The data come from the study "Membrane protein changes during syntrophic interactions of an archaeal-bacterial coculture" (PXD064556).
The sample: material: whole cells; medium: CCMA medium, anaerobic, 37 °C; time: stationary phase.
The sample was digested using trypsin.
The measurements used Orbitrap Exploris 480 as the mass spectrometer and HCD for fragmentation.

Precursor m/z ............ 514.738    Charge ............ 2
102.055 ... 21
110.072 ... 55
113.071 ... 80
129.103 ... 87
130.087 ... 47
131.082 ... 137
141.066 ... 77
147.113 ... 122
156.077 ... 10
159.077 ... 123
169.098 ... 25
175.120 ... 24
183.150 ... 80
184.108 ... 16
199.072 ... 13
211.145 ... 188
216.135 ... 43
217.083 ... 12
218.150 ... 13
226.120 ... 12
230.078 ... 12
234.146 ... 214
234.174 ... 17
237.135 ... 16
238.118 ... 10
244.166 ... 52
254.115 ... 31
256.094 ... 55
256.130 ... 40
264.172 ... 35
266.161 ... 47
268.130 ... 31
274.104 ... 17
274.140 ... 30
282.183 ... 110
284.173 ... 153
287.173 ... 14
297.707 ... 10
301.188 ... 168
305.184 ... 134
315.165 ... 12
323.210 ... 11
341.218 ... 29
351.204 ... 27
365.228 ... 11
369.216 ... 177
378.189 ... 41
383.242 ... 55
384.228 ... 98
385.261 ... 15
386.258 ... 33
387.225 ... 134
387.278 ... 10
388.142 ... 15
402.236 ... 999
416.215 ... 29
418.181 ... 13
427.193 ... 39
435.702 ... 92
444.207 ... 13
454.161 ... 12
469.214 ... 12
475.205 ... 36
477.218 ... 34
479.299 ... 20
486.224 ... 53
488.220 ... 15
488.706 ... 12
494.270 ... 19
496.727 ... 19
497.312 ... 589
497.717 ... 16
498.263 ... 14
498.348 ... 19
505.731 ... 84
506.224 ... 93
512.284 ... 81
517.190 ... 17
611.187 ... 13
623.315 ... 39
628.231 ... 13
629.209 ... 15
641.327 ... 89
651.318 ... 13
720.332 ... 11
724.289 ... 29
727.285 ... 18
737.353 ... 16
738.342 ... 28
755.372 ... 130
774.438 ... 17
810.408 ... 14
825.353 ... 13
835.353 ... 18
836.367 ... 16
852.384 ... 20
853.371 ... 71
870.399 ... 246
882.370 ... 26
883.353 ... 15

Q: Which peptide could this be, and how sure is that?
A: GTDNEEVHK [confident]

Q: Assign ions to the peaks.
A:
y1 147.113
y2 284.173
y3 383.242
y4 512.284
y5 641.327
y6 755.372
y6++ 378.189
y7 870.399
y7++ 435.702
y8++ 486.224
b2 159.077
b3 274.104
b5 517.190
b8 882.370
y1-H2O 129.103
y1-NH3 130.087
y2-H2O 266.161
y4-H2O 494.270
y5-H2O 623.315
y6-H2O 737.353
y6-NH3 738.342
y7-H2O 852.384
y7-NH3 853.371
y7-NH3++ 427.193
y8-H2O++ 477.218
b2-H2O 141.066
b3-H2O 256.094
b6-NH3 629.209
a2 131.082
precursor-H2O++ 505.731
precursor-NH3++ 506.224
immonium E 102.055
immonium H 110.072

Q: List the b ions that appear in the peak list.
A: b2, b3, b5 and b8.

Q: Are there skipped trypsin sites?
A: Count: 0.